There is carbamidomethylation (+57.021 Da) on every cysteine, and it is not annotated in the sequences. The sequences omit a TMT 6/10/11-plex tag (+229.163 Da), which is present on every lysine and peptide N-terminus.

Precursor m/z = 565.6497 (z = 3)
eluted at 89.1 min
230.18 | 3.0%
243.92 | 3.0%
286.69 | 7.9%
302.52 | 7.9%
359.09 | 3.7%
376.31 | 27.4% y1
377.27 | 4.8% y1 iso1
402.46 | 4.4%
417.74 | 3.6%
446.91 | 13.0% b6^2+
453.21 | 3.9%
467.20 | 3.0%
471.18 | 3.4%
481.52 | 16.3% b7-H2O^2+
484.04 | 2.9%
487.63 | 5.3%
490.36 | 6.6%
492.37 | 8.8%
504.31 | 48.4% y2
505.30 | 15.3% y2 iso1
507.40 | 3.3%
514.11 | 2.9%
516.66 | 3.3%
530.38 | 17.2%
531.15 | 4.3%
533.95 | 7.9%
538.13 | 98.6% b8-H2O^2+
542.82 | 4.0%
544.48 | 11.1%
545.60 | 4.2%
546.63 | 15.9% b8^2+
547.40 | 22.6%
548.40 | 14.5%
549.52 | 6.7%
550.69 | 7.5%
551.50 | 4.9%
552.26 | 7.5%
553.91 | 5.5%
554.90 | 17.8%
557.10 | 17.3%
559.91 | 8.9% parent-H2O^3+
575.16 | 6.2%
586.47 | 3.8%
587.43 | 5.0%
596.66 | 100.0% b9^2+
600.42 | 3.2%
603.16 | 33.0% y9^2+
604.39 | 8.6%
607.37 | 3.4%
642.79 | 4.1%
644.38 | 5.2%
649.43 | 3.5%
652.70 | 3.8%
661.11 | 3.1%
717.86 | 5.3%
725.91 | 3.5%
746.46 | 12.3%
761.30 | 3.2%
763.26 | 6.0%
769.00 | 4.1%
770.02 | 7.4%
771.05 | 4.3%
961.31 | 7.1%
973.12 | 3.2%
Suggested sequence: NM[+15.9949]GSWASLVQK - 98%
Elemental formula: C69[13C]8H125N17[15N]2O21S
Error: +2.7 ppm
From protein: Bromodomain-containing protein 4 (BRD4, O60885)
Position in protein: 1198-1208

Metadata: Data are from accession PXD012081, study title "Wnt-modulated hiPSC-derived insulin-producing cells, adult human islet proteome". Biological source: Homo sapiens. Experimental condition: run type: fraction series; material: hiPSC-derived pancreatic endocrine cells and adult pancreatic islets (mixed in TMT pool); extract: basic pH reversed-phase peptide fraction. Protease: trypsin. Instrument: Orbitrap Fusion, CID. Fragment tolerance: 0.5 m/z.